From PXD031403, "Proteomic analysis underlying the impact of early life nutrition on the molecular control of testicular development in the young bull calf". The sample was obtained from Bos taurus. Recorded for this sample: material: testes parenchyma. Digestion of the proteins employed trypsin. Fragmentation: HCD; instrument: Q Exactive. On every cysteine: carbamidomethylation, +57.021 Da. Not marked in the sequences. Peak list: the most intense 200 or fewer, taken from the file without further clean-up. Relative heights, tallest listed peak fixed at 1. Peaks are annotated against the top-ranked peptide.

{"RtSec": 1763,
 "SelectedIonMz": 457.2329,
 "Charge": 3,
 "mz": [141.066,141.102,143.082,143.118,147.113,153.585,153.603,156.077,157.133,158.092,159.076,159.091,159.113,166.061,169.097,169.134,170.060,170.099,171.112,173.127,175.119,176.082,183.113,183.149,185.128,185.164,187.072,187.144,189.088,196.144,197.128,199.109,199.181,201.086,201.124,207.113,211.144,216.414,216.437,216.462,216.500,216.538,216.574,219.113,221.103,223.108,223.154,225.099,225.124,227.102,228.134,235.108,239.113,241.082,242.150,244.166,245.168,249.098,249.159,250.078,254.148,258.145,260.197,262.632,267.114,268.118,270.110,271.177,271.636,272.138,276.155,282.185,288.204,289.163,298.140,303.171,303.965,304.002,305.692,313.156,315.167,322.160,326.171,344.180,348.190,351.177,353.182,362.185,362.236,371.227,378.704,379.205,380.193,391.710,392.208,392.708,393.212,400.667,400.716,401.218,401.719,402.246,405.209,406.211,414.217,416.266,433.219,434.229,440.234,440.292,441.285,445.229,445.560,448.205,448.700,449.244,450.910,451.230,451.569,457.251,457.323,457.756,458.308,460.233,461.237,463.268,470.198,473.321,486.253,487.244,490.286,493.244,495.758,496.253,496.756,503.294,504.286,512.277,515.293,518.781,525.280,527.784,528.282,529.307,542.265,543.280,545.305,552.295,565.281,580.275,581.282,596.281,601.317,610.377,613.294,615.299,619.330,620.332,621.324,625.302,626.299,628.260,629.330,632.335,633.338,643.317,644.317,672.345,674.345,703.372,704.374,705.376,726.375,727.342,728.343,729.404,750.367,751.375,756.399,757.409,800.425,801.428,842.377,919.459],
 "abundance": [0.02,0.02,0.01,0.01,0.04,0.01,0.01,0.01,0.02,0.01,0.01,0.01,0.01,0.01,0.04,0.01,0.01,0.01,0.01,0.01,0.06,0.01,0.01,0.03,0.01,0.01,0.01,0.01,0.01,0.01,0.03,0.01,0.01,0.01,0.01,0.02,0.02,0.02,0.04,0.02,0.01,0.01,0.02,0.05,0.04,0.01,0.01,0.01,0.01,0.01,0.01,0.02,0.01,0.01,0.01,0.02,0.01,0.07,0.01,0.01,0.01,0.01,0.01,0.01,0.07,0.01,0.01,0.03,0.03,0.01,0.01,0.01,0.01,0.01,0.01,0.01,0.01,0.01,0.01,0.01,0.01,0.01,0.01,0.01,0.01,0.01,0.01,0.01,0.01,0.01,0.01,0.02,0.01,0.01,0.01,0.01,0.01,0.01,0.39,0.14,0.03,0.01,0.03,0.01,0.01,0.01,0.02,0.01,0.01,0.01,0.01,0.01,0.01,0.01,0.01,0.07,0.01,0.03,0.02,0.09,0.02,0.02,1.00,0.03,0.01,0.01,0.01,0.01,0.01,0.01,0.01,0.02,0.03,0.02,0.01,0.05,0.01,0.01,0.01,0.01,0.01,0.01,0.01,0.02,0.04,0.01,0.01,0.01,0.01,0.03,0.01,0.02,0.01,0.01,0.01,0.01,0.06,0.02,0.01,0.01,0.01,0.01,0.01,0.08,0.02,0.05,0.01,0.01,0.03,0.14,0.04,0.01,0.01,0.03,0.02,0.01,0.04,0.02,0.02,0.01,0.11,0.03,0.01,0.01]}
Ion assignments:
175.12  y1 +R
405.21  y3 +TE
542.27  y4 +H
271.64  y4(2+)
643.32  y5 +T
322.16  y5(2+)
756.40  y6 +L
378.70  y6(2+)
919.46  y7 +Y
460.23  y7(2+)
495.76  y8(2+) +A
552.30  y9(2+) +I
414.22  y10(3+) +H
267.11  b2 +EH
380.19  b3 +I
451.23  b4 +A
158.09  y1-17
262.63  y4-18(2+)
625.30  y5-18
626.30  y5-17
313.16  y5-18(2+)
487.24  y8-17(2+)
543.28  y9-18(2+)
249.10  b2-18
362.19  b3-18
433.22  b4-18
596.28  b5-18
239.11  a2
348.19  internal-IAY
268.12  b2+i
272.14  y4(2+)+i
406.21  y3+i
644.32  y5+i
757.41  y6+i
Peptide call: EHIAYLTHTER
Est. probability: 99%
Elemental formula: C60H92N18O19 | Error: -1.3 ppm | Matched intensity: 15% | Backbone bonds with an ion: 9 of 10 | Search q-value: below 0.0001 | Residues the ladder does not order: T9-E10
Probably co-isolated: IPAETLNR (2+), giving b2 211.14, y2 289.16, y3 402.25, y4 503.29, y5 632.34, y6 703.37, y7 800.43